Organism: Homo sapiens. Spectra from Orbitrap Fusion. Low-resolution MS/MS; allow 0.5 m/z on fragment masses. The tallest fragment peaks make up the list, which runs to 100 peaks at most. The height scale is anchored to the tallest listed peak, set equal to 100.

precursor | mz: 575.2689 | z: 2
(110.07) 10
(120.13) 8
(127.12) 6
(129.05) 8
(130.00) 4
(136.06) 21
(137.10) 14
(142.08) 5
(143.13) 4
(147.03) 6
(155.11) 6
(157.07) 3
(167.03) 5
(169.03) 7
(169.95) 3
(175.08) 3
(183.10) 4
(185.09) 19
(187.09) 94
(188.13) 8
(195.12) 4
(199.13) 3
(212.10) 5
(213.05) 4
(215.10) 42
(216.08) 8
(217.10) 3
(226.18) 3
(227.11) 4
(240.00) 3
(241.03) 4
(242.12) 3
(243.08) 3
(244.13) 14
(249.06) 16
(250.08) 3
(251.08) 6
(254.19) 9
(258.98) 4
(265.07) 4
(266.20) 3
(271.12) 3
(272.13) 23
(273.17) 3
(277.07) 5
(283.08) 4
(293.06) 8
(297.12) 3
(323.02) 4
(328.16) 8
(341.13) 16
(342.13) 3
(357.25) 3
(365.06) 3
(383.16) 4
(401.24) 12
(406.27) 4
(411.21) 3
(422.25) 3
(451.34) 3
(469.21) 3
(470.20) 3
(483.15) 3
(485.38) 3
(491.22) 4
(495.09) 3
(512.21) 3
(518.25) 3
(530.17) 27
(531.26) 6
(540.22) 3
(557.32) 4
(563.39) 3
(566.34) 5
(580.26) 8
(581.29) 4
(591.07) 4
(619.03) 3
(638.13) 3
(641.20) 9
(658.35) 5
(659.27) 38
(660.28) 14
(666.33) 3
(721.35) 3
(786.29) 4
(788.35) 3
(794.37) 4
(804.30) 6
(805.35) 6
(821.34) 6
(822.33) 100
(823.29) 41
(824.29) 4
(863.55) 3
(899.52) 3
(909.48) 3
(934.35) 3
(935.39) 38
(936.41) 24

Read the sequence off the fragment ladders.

Precursor m/z = 575.2689, charge = 2+, neutral mass = 1148.523 Da.

Stepping through the y ions from the C-terminus, beginning from water plus a proton (19.018):
y 185.09: +166.07 = a gap that this step does not resolve
y 272.13: +87.04 = S
y 401.24: +129.11 = E
y 530.17: +128.93 = E
y 659.27: +129.10 = E
y 822.33: +163.06 = Y
y 935.39: +113.06 = L/I
Intact peptide (MH+) less the final y ion: 214.14 = a gap, perhaps D + V, or L/I + T

b ladder, starting at 1.007 for a proton, read from the N-terminus:
b2 215.10: +214.09 = a gap, perhaps D + V, or L/I + T
b3 328.16: +113.06 = L/I
b4 491.22: +163.06 = Y

Combined: <214.09>LYEEES<166.07>. These steps give only the mass of each gap. L stands for leucine or isoleucine, which have the same mass.

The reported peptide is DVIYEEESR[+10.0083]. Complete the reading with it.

- DV: calculated 214.095, observed 214.09
- R[+10.0083]: calculated 166.109, observed 166.07
Calculated mass 1148.523 Da; observed 1148.523 Da.

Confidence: confident
Explained peaks: 822.33 is y6; 187.09 is a2; 215.10 is b2; 823.29 is y6 13C; 659.27 is y5; 935.39 is y7; 530.17 is y4; 936.41 is y7 13C; 272.13 is y2; 136.06 is immonium Y; 185.09 is y1; 660.28 is y5 13C; 401.24 is y3; 641.20 is y5-H2O; 254.19 is y2-H2O; 328.16 is b3; 531.26 is y4 13C; 804.30 is y6-H2O; 491.22 is b4; 383.16 is y3-H2O; 512.21 is y4-H2O